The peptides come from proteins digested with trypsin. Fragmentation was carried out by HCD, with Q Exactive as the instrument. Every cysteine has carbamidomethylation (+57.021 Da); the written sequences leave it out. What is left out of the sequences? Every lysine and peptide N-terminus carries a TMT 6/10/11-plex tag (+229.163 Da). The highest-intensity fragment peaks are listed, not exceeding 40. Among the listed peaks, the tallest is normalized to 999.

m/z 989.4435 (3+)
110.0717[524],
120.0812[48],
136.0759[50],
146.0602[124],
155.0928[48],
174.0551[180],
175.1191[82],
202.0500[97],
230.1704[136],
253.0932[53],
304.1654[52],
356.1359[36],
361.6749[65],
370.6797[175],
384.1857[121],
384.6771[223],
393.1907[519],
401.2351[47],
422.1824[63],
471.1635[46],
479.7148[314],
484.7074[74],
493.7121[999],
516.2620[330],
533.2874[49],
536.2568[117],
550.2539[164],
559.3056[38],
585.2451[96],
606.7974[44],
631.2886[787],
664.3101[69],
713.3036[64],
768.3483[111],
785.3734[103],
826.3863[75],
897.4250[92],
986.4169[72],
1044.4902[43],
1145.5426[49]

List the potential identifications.
GNDDHW[Dioxidation]IIDTDYDTFALQYSCR
Confidence: highly likely, 90%

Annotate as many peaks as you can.
175.12: y1
422.18: y3
585.25: y4
713.30: y5
826.39: y6
897.43: y7
1044.49: y8
1145.54: y9
401.24: b2
516.26: b3
631.29: b4
768.35: b5
384.68: b5²⁺
986.42: b6
493.71: b6²⁺
550.25: b7²⁺
606.80: b8²⁺
664.31: b9²⁺
484.71: b6-H2O²⁺
253.09: int(DH)
356.14: int(HW[Dioxidation])
471.16: int(DHW[Dioxidation])
110.07: Imm-H
120.08: Imm-F
136.08: Imm-Y
230.17: intact tag

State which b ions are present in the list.
b2, b3, b4, b5, b6, b7, b8 and b9.

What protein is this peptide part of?
Retinol-binding protein 4 (Rbp4, Q00724), residues 118 to 139.